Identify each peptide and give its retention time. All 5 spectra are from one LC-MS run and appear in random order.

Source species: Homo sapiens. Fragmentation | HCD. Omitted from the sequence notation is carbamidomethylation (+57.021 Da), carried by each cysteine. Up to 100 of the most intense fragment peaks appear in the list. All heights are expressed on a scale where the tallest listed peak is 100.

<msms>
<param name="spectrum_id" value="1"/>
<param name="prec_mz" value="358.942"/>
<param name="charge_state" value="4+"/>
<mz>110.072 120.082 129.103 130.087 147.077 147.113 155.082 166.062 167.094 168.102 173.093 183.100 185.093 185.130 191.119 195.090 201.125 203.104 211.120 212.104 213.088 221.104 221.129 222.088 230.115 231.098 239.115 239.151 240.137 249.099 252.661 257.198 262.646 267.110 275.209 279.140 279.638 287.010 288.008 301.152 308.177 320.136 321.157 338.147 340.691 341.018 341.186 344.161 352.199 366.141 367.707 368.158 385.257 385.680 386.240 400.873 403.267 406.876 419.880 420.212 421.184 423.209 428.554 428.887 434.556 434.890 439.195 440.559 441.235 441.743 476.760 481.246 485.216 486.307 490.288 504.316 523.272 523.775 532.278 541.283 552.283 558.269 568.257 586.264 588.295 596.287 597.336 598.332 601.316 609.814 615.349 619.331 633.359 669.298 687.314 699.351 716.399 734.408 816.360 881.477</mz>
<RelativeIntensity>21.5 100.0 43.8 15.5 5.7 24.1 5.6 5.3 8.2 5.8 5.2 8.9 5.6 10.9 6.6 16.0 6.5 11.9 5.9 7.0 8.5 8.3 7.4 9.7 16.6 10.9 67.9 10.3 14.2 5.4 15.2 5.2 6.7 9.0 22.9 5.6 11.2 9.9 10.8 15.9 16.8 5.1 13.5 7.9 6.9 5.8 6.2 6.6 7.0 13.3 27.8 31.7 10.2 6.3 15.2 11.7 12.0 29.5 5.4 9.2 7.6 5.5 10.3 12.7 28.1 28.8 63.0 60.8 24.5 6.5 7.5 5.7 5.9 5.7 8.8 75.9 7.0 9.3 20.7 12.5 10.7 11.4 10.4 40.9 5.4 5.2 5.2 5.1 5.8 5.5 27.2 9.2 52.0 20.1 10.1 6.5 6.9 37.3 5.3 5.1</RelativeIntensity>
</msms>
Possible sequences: {"LTHEAFTETQKK": "99%"}
Assigned peaks: imm H 110.07; imm F 120.08; y_1-H2O 129.10; y_1-NH3 130.09; y_1 147.11; TE-CO internal 203.10; TH-CO internal 211.12; TQ-H2O internal 212.10; TE-H2O internal 213.09; TH-H2O internal 221.10; TQ internal 230.12; TE internal 231.10; TH internal 239.12; HE-H2O internal 249.10; y_4++ 252.66; y_2-H2O 257.20; HE internal 267.11; y_2 275.21; y_5-H2O++ 308.18; HEA-H2O internal 320.14; HEA internal 338.15; b_3 352.20; y_6++ 367.71; THE internal 368.16; y_3-H2O 385.26; y_3-NH3 386.24; y_3 403.27; y_10+++ 406.88; THEA internal 439.20; y_11+++ 440.56; y_8++ 476.76; b_4 481.25; HEAF internal 485.22; y_4-H2O 486.31; y_4 504.32; y_9-H2O++ 532.28; y_9++ 541.28; b_5 552.28; y_10++ 609.81; y_5-H2O 615.35; y_5 633.36; b_6 699.35; y_6-H2O 716.40; y_6 734.41; y_7 881.48
RT: 20.9 min

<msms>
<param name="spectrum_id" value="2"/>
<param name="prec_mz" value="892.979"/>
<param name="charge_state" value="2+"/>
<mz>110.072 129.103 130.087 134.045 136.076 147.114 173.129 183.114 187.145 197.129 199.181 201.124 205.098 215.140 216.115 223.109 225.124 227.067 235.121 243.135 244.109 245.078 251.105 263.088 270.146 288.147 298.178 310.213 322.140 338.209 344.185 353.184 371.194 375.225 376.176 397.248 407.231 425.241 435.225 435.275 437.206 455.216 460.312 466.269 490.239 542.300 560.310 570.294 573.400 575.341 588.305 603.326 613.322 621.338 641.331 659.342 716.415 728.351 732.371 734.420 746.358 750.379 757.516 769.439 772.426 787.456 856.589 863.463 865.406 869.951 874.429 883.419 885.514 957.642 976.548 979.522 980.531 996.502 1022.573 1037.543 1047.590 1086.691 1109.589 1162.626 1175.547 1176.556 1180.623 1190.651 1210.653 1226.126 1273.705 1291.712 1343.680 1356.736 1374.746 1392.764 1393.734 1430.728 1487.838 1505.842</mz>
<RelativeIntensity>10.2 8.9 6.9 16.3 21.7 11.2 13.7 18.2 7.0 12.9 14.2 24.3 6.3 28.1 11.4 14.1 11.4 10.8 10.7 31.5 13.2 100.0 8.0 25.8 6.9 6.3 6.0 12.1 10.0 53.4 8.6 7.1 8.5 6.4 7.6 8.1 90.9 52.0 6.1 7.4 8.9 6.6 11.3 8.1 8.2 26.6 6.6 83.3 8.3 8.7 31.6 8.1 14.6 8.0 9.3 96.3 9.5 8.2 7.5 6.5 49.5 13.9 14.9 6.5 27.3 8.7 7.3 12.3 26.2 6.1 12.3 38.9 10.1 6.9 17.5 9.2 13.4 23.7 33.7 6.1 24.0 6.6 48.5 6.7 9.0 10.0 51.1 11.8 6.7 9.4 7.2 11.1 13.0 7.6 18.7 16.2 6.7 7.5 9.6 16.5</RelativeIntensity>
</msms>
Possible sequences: {"QLLSYALIHPATTLED": "99%"}
Assigned peaks: imm H 110.07; y_1 134.05; imm Y 136.08; LS-CO internal 173.13; LS-H2O internal 183.11; TL-CO internal 187.15; TL-H2O internal 197.13; LS internal 201.12; TL internal 215.14; SY-CO internal 223.11; b_2-NH3 225.12; HP internal 235.12; LE internal 243.14; y_2-H2O 245.08; SY internal 251.11; y_2 263.09; PAT internal 270.15; SYA internal 322.14; b_3-NH3 338.21; TLE internal 344.19; PATT internal 371.19; y_3 376.18; b_4-NH3 425.24; LSYA internal 435.23; ALIH internal 435.28; b_10-NH3++ 560.31; b_5-NH3 588.31; PATTLE internal 613.32; b_6-NH3 659.34; y_7-H2O 728.35; y_7 746.36; b_7-NH3 772.43; y_8-H2O 865.41; y_8 883.42; b_8-NH3 885.51; y_9 996.50; b_9-NH3 1022.57; y_10 1109.59; y_11 1180.62; b_11-NH3 1190.65; b_12-NH3 1291.71; y_12 1343.68; b_13-NH3 1392.76; y_13 1430.73; b_14-NH3 1505.84
RT: 59.5 min

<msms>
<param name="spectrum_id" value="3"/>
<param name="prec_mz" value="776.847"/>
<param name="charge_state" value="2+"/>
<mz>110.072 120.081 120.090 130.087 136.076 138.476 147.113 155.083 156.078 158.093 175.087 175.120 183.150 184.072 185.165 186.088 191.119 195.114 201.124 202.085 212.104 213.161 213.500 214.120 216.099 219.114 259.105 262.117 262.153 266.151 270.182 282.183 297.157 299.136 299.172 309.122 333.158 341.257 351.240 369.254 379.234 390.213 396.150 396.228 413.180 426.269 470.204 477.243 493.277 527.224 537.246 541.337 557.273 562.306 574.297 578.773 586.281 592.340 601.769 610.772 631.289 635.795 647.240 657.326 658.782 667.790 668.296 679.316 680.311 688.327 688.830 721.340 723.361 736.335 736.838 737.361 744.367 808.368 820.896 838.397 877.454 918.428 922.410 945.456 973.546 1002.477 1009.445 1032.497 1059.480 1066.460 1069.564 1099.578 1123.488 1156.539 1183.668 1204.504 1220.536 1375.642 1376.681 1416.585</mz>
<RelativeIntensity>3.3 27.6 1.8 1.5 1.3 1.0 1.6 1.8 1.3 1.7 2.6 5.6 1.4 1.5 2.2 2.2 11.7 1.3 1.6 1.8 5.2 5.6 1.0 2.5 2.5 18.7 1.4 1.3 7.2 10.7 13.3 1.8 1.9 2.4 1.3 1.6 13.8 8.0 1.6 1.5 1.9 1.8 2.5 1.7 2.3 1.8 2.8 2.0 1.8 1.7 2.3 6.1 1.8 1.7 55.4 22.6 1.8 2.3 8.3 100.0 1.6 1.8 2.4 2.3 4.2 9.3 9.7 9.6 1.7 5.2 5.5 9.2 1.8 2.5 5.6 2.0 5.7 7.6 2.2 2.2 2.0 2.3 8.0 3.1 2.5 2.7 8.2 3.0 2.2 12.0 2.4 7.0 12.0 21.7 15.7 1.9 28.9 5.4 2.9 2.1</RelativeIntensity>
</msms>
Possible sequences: {"FANPGGSNSM(+15.99)PSQSR": "99%"}
Assigned peaks: imm F 120.08; PG internal 155.08; y_1-NH3 158.09; y_1 175.12; SN-H2O internal 184.07; AN internal 186.09; a_2 191.12; SN internal 202.09; NP internal 212.10; SQ internal 216.10; b_2 219.11; GSN internal 259.11; y_2 262.15; PGGS internal 299.14; b_3 333.16; y_3 390.21; b_4-NH3 413.18; b_5-NH3 470.20; y_4 477.24; b_6-NH3 527.22; y_5-NH3 557.27; y_5 574.30; y_12-CH4SO++ 578.77; y_12-H2O++ 601.77; y_12++ 610.77; b_7 631.29; y_13-CH4SO++ 635.80; y_13-H2O++ 658.78; y_13++ 667.79; y_13++ M+1 668.30; y_6 721.34; y_7-CH4SO 744.37; y_7 808.37; y_8 922.41; y_9 1009.45; y_10 1066.46; y_11 1123.49; y_12-CH4SO 1156.54; y_12 1220.54
RT: 49.3 min

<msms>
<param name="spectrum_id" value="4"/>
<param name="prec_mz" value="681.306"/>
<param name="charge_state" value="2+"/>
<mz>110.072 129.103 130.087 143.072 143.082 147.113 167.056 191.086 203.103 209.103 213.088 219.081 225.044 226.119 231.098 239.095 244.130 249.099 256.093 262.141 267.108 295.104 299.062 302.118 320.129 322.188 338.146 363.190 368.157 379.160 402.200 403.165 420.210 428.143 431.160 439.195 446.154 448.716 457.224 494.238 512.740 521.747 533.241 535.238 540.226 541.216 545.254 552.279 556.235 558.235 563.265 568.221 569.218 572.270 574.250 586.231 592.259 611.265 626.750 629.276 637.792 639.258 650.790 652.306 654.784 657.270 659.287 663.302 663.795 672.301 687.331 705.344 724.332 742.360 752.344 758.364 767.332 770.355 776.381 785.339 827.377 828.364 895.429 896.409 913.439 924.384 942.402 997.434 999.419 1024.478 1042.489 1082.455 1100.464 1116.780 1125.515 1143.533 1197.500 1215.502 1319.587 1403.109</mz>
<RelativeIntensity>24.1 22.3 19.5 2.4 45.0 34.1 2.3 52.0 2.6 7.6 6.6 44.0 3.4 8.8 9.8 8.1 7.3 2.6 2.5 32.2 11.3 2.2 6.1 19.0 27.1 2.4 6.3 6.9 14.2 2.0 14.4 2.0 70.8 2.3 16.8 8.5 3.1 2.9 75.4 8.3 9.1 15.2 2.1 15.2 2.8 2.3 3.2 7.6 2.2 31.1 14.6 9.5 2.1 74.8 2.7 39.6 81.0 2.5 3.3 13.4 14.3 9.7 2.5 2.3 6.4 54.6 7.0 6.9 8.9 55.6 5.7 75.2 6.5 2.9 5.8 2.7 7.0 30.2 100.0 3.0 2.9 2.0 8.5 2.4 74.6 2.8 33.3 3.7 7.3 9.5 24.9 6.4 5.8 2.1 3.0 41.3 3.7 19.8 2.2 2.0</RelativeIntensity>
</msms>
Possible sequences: {"SMTEHALGDGTDK": "99%"}
Assigned peaks: imm H 110.07; y_1-H2O 129.10; y_1-NH3 130.09; y_1 147.11; a_2 191.09; TE-CO internal 203.10; HA internal 209.10; TE-H2O internal 213.09; b_2 219.08; TE internal 231.10; y_2-H2O 244.13; EH-H2O internal 249.10; y_2 262.14; EH internal 267.11; b_3-H2O 302.12; b_3 320.13; HAL internal 322.19; EHA internal 338.15; y_3 363.19; TEH internal 368.16; y_4-H2O 402.20; y_4 420.21; b_4-H2O 431.16; TEHA internal 439.20; y_9++ 457.22; y_10-H2O++ 512.74; y_10++ 521.75; y_5 535.24; a_5 558.24; y_11-H2O++ 563.27; b_5-H2O 568.22; y_11++ 572.27; y_6-H2O 574.25; b_5 586.23; y_6 592.26; y_12-NH3++ 629.28; y_12++ 637.79; b_6-H2O 639.26; b_6 657.27; prec-H2O++ 672.30; y_7-H2O 687.33; y_7 705.34; a_7 742.36; b_7-H2O 752.34; y_8-H2O 758.36; b_7 770.36; y_8 776.38; b_8 827.38; y_9-H2O 895.43; y_9-NH3 896.41; y_9 913.44; b_9-H2O 924.38; b_9 942.40; b_10 999.42; y_10-H2O 1024.48; y_10 1042.49; b_11-H2O 1082.46; b_11 1100.46; y_11-H2O 1125.52; y_11 1143.53; b_12 1215.50
RT: 22.4 min

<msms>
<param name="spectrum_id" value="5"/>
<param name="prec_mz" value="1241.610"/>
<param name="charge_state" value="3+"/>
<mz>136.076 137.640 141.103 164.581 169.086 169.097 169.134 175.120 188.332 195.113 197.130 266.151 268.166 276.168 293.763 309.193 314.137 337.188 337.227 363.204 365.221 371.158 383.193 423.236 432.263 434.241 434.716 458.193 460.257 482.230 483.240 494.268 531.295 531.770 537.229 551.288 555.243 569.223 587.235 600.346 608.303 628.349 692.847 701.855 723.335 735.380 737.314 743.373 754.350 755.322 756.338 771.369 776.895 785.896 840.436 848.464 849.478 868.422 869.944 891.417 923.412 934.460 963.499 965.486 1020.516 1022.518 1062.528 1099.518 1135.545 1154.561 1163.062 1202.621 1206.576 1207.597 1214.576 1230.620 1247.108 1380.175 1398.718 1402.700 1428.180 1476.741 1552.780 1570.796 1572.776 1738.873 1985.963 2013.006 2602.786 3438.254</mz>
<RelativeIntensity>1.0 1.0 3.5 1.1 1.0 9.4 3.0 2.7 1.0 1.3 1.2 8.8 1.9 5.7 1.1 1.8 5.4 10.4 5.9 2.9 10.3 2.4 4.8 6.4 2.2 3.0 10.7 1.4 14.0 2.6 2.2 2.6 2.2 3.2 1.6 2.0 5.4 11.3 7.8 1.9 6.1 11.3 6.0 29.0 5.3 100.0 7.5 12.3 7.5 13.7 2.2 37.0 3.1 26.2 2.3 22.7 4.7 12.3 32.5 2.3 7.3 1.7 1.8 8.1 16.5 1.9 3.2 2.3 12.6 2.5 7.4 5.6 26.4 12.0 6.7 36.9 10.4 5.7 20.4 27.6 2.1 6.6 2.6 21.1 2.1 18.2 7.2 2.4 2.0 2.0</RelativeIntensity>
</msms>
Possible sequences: {"PPAVENYPPPPAPAPTDGSEPAPAPVADGDIPSQFTR": "99%"}
Assigned peaks: imm Y 136.08; PA-CO internal 141.10; PA internal 169.10; PV-CO internal 169.13; y_1 175.12; b_2 195.11; PV internal 197.13; b_3 266.15; PAV internal 268.17; y_2 276.17; PTD internal 314.14; PAPA internal 337.19; a_4 337.23; PPPA internal 363.20; b_4 365.22; PTDG internal 371.16; PVAD internal 383.19; y_3 423.24; PPAPA internal 434.24; PTDGS internal 458.19; PPPPA internal 460.26; b_5 494.27; PPPAPA internal 531.30; y_4 551.29; PVADGD internal 555.24; PTDGSE internal 587.24; b_6 608.30; y_13-H2O++ 692.85; y_13++ 701.86; y_6 735.38; a_7 743.37; b_7-NH3 754.35; b_7 771.37; y_15-H2O++ 776.90; y_15++ 785.90; y_7 848.46; b_8 868.42; y_17++ 869.94; y_18++ 934.46; y_8 963.50; b_9 965.49; y_9 1020.52; b_10 1062.53; y_10 1135.55; y_23-NH3++ 1154.56; y_23++ 1163.06; a_12 1202.62; y_11 1206.58; b_12 1230.62; y_25++ 1247.11; b_14 1398.72; y_13 1402.70; y_29++ 1428.18; y_30++ 1476.74; y_15-H2O 1552.78; y_15 1570.80; y_17 1738.87
RT: 45.7 min